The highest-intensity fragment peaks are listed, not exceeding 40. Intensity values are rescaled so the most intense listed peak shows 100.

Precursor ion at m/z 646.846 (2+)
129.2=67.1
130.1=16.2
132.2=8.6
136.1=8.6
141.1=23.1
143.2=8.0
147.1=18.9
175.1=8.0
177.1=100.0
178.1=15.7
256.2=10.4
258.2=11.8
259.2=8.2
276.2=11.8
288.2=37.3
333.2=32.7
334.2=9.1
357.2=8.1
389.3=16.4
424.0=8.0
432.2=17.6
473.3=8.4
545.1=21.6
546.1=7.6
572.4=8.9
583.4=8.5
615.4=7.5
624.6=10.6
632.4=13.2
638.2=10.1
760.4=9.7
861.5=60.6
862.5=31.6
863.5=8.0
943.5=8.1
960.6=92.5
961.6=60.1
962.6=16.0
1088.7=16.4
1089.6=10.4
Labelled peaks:
129.2 → y(1)-H2O
147.1 → y(1)
177.1 → a(1)
258.2 → y(2)-H2O
276.2 → y(2)
333.2 → b(2)
389.3 → y(3)
432.2 → b(3)
545.1 → y(9) 2+
615.4 → y(5)-NH3
632.4 → y(5)
638.2 → p-H2O 2+
760.4 → y(6)
861.5 → y(7)
862.5 → y(7) isotope
943.5 → y(8)-NH3
960.6 → y(8)
961.6 → y(8) isotope
1088.7 → y(9)
1089.6 → y(9) isotope
Top hit: [Carbamidomethyl]-FKVTQNELEK (prob. 0.90)
Calculated mass: 1291.6772 Da
Share of listed intensity explained: 72%
Bonds covered: 8 of 9
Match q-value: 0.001
Protein match: Tropomyosin (A0A913X8Z2)
Position in protein: 133-142
Taxon: Exaiptasia diaphana
Order taken from the database: N6-E7

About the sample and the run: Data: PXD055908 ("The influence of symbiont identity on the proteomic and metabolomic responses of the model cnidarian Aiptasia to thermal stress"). Species of origin: Exaiptasia diaphana. Recorded for this sample: material: host tissue fraction (symbionts removed). The protease used was trypsin. Data were collected with HCD fragmentation on Orbitrap Fusion Lumos. MS2 resolution: low (0.5 m/z tolerance).